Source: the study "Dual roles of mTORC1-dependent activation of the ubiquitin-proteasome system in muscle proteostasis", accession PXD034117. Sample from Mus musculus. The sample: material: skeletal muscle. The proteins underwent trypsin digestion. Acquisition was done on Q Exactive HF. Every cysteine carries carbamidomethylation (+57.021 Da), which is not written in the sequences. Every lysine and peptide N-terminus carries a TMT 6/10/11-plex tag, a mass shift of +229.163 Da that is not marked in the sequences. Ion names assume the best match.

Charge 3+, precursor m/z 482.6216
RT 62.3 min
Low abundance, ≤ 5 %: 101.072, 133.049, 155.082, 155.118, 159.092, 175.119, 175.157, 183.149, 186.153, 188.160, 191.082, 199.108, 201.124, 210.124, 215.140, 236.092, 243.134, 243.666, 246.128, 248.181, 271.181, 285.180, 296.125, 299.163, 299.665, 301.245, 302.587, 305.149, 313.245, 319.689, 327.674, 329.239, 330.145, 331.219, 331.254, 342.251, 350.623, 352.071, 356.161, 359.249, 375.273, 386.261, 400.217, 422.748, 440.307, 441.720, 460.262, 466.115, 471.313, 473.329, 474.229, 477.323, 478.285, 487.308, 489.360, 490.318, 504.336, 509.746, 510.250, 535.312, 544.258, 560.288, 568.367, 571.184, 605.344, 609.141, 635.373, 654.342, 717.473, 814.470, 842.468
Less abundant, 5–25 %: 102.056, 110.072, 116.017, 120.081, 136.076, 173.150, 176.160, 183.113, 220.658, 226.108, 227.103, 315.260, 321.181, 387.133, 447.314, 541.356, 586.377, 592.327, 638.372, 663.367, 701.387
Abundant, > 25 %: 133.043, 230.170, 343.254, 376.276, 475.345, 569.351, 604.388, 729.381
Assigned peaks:
mz,ion
376.276,y1
475.345,y2
604.388,y3
717.473,y4
343.254,b1
440.307,b2
569.351,b3
729.381,b4
842.468,b5
359.249,y1-17
586.377,y3-18
315.260,a1
541.356,a3
701.387,a4
814.470,a5
199.108,int. PE-28
215.140,int. LE-28
227.103,int. PE
243.134,int. LE
387.133,int. PEC
102.056,immonium E
133.043,immonium C(cam)
230.170,intact tag
First choice: LPECLEVK
Confidence: 0.99
Mods: only the fixed ones; Chemical formula: C59[13C]8H114N12[15N]2O18S; Mass error: +4.4 ppm; Intensity explained: 68%; Bond coverage: 7 of 7; Precursor neutral mass: 1444.843 Da